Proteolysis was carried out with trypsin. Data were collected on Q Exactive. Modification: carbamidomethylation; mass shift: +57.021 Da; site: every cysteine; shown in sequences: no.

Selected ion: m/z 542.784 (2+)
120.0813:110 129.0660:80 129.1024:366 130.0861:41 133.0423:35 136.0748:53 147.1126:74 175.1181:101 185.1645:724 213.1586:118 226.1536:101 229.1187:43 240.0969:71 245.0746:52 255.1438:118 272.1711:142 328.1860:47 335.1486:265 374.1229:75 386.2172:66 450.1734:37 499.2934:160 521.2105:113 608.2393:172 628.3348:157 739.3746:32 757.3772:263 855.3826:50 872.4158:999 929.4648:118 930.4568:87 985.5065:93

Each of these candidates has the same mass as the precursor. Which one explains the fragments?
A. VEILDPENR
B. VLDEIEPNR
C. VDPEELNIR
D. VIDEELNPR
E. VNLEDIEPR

D
b and y ion matches: 3 for A, 8 for B, 2 for C, 10 for D and 3 for E.

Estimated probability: 99%
Fragment matches: y1 at 175.1181; y2 at 272.1711; y3 at 386.2172; y4 at 499.2934; y5 at 628.3348; y6 at 757.3772; y7 at 872.4158; y8 at 985.5065; b2 at 213.1586; b3 at 328.1860; y2-NH3 at 255.1438; y6-H2O at 739.3746; y7-NH3 at 855.3826; a2 at 185.1645; int(ID) at 229.1187; int(DE) at 245.0746